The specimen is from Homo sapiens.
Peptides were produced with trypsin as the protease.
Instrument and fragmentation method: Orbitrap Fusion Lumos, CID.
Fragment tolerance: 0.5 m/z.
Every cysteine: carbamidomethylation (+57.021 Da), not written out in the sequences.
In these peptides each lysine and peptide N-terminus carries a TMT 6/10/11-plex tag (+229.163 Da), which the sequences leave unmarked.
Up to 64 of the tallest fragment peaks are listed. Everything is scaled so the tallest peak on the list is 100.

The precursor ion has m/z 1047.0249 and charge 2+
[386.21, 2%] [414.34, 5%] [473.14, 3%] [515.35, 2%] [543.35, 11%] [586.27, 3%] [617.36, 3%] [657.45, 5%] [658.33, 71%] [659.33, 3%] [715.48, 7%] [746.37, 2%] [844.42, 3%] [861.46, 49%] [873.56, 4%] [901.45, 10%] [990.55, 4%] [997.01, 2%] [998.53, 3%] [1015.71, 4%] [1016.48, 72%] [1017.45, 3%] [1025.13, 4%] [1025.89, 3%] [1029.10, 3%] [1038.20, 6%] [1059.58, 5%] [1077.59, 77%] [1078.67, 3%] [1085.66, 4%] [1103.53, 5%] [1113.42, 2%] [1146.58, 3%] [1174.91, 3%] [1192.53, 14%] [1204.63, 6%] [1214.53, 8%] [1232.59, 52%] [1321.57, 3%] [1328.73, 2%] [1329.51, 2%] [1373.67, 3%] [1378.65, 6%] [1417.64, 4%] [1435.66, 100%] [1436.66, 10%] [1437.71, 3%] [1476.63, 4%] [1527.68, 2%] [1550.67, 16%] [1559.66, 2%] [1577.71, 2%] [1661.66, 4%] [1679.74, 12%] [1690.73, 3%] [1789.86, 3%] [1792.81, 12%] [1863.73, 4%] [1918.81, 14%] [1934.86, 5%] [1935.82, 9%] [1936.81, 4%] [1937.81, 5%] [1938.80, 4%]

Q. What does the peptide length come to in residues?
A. Length: 16 residues.

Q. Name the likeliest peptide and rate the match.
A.
1. ALEDGWDSEPFTLVER	99%

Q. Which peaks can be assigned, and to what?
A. 414.34 -> b2, 515.35 -> a3, 543.35 -> b3, 617.36 -> y5, 658.33 -> b4, 659.33 -> b4 isotope, 715.48 -> b5, 746.37 -> y6-H2O, 844.42 -> y7-NH3, 861.46 -> y7, 873.56 -> a6, 901.45 -> b6, 990.55 -> y8, 998.53 -> b7-H2O, 1016.48 -> b7, 1017.45 -> b7 isotope, 1038.20 -> precursor-H2O++, 1059.58 -> y9-H2O, 1077.59 -> y9, 1078.67 -> y9 isotope, 1103.53 -> b8, 1192.53 -> y10, 1204.63 -> a9, 1214.53 -> b9-H2O, 1232.59 -> b9, 1378.65 -> y11, 1417.64 -> y12-H2O, 1435.66 -> y12, 1436.66 -> y12 isotope, 1476.63 -> b11, 1550.67 -> y13, 1559.66 -> b12-H2O, 1577.71 -> b12, 1661.66 -> y14-H2O, 1679.74 -> y14, 1690.73 -> b13, 1789.86 -> b14, 1792.81 -> y15, 1918.81 -> b15

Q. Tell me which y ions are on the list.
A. y5, y7, y8, y9, y10, y11, y12, y13, y14 and y15.

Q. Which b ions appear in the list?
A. b2, b3, b4, b5, b6, b7, b8, b9, b11, b12, b13, b14 and b15.

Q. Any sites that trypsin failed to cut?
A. None.

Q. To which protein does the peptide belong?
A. Cytosolic non-specific dipeptidase (CNDP2, Q96KP4), residues 106 to 121.